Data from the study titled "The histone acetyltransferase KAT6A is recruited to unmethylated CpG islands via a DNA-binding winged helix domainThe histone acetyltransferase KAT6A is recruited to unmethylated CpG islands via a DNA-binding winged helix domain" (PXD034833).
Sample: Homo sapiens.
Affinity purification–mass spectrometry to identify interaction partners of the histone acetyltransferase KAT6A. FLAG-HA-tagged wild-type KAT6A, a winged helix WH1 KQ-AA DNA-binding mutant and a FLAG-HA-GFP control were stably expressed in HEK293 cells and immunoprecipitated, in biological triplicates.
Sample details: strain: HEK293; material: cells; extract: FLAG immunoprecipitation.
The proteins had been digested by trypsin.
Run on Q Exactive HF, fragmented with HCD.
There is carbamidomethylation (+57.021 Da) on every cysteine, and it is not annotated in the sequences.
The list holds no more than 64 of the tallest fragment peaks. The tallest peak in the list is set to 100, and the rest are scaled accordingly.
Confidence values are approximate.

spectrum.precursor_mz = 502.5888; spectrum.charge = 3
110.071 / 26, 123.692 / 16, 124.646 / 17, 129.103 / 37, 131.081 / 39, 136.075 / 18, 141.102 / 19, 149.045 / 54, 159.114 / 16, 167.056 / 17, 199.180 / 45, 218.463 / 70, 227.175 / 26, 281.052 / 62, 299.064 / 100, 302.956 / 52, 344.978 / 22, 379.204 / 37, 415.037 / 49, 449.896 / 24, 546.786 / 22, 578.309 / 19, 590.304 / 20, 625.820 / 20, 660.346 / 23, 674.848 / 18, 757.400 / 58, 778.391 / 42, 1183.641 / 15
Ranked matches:
1. SAPASPTHPGLMSPR, 90%
Calculated monoisotopic mass: 1504.7456 Da
Matched intensity: 27%
Bonds covered: 6 of 14
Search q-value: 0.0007
Species: Homo sapiens
Measured neutral mass: 1504.745 Da
Annotation:
110.071: imm(H)
131.081: a2
379.204: y7²⁺
449.896: y13³⁺
546.786: y10²⁺
590.304: y11²⁺
625.820: y12²⁺
660.346: y6
757.400: y7